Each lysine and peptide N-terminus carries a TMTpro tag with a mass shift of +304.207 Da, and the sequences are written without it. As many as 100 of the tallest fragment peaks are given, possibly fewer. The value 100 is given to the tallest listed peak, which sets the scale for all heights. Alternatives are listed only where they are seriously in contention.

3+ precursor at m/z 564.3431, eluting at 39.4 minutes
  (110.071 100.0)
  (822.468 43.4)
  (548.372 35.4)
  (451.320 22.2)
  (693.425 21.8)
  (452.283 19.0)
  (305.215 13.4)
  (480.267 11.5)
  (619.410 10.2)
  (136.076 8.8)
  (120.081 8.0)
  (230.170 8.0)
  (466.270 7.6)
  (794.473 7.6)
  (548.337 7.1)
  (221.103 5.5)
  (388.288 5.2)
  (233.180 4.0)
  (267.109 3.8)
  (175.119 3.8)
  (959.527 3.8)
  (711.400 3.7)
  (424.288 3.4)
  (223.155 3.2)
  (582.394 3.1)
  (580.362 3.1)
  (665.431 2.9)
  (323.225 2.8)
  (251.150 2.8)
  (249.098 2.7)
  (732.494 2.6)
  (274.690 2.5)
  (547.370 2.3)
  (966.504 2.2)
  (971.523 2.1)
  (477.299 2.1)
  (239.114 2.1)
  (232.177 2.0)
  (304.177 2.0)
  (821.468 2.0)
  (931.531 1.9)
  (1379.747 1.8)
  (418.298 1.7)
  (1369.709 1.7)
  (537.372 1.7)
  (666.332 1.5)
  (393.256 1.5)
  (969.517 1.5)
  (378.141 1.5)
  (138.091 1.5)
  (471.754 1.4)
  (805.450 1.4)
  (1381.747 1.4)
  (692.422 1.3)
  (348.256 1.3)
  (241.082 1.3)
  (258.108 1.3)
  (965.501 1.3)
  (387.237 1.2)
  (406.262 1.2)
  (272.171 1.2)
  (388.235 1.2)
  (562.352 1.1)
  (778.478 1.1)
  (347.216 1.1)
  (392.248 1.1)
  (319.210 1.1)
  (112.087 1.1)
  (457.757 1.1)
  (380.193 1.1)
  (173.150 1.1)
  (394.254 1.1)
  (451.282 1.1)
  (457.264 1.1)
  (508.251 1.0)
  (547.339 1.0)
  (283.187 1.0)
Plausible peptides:
* FLQEHLAPK: 99%
Elemental formula: C67[13C]14H129N15[15N]4O19
Calculated monoisotopic mass: 1690.0063 Da
Explained intensity: 74%
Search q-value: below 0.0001
Protein: Isovaleryl-CoA dehydrogenase, mitochondrial (IVD, P26440)
Taxon: Homo sapiens
Precursor neutral mass: 1690.007 Da
Order not fixed by the main ion series: L2-Q3
Peak annotations:
m/z 110.071: imm H
m/z 120.081: imm F
m/z 223.155: internal HL-28
m/z 239.114: internal EH-28
m/z 249.098: internal EH-18
m/z 251.150: internal HL
m/z 258.108: internal QE
m/z 267.109: internal EH
m/z 274.690: y2^2
m/z 305.215: intact tag
m/z 380.193: internal EHL
m/z 424.288: a1
m/z 451.320: y1
m/z 452.283: b1
m/z 471.754: b5-17^2
m/z 480.267: b5^2
m/z 508.251: internal LQEH
m/z 537.372: a2
m/z 548.372: y2
m/z 619.410: y3
m/z 665.431: a3
m/z 693.425: b3
m/z 732.494: y4
m/z 794.473: a4
m/z 822.468: b4
m/z 931.531: a5
m/z 959.527: b5

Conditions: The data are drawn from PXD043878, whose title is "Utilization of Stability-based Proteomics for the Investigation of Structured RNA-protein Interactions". The material is from Homo sapiens. Sample details: strain: LNCaP; material: nuclear lysate. Digestion protease: trypsin. Instrument and fragmentation method: Orbitrap Exploris 480, HCD.